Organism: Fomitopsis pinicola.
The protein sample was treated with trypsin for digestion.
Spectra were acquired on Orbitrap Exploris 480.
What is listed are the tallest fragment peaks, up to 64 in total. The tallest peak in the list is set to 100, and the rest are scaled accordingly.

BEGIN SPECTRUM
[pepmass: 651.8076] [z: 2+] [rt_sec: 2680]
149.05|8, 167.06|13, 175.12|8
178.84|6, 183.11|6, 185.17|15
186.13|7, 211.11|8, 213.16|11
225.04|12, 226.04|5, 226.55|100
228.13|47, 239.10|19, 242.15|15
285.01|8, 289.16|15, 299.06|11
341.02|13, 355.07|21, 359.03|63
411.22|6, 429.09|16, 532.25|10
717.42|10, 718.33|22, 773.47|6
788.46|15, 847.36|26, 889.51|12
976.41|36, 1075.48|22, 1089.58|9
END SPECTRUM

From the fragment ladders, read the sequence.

Converting the precursor at m/z 651.8076 (2+) to neutral mass gives 1301.601 Da.

y ions in order from the C-terminus, measured from water plus a proton (19.018):
y1 175.12: +156.10 = R
y2 289.16: +114.04 = N
y4 532.25: +243.09 = a gap consistent with D + Q, or E + N, or G + W
y5 718.33: +186.08 = W
y6 847.36: +129.03 = E
y7 976.41: +129.05 = E
y8 1075.48: +99.07 = V
Whole peptide (MH+) minus the last y ion: 227.13 = a gap consistent with A + R, or L/I + N, or Q + V

What the steps support is {227.13}VEEW{243.09}NR; they leave the rest open.

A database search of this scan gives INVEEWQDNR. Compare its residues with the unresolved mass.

227.13 Da is IN, whose residues add up to 227.127.
243.09 Da is QD, whose residues add up to 243.086.
The peptide's calculated mass is 1301.600 Da.

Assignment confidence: 99%
Labelled peaks: 175.12 = y_1 | 289.16 = y_2 | 532.25 = y_4 | 718.33 = y_5 | 847.36 = y_6 | 976.41 = y_7 | 1075.48 = y_8 | 228.13 = b_2 | 211.11 = b_2-NH3
Likely co-fragmented peptide: VLEATAGSVVTVR [z=2] - 213.16 = b_2 | 717.42 = y_7 | 788.46 = y_8 | 889.51 = y_9 | 1089.58 = y_11